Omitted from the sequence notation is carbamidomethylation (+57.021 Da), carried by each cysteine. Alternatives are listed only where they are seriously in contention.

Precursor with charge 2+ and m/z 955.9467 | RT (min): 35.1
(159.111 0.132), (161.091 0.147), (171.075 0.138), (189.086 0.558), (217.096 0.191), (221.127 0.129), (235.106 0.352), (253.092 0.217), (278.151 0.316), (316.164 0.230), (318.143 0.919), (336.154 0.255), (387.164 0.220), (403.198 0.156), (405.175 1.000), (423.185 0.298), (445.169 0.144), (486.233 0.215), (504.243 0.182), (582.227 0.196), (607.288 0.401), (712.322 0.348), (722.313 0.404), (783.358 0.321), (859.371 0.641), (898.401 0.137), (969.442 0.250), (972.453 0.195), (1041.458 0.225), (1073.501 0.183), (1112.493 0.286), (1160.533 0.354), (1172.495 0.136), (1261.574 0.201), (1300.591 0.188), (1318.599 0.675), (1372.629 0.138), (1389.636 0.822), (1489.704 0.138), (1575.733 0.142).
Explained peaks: 278.151 -> y(2) +MK; 607.288 -> y(4) +WE(me); 722.313 -> y(5) +D; 859.371 -> y(6) +H; 972.453 -> y(7) +L; 1073.501 -> y(8) +T; 1160.533 -> y(9) +S; 1261.574 -> y(10) +T; 1318.599 -> y(11) +G; 1389.636 -> y(12) +A; 1575.733 -> y(14) +SV; 189.086 -> b(2) +ST; 336.154 -> b(3) +F; 423.185 -> b(4) +S; 403.198 -> y(3)-H2O; 1300.591 -> y(11)-H2O; 171.075 -> b(2)-H2O; 318.143 -> b(3)-H2O; 405.175 -> b(4)-H2O; 504.243 -> b(5)-H2O; 161.091 -> a(2); 217.096 -> internal-FS-H2O; 235.106 -> internal-FS; 253.092 -> internal-HD; 445.169 -> internal-DWE(me); 582.227 -> internal-HDWE(me)
Interpretation: STFSVAGTSTLHDWE(me)MK
Estimated probability: 0.90
Modifications: methylation on E15; Molecular formula: C84H127N21O28S; Mass error: -4.8 ppm; Bonds covered: 13 of 16

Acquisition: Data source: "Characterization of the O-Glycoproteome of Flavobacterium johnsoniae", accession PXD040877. The origin of the sample is Flavobacterium johnsoniae UW101. Sample conditions: strain: UW101; material: soluble fraction; extract: SDS-PAGE gel bands, trypsin digest. The digesting enzyme was trypsin. Instrument | Orbitrap Fusion Lumos.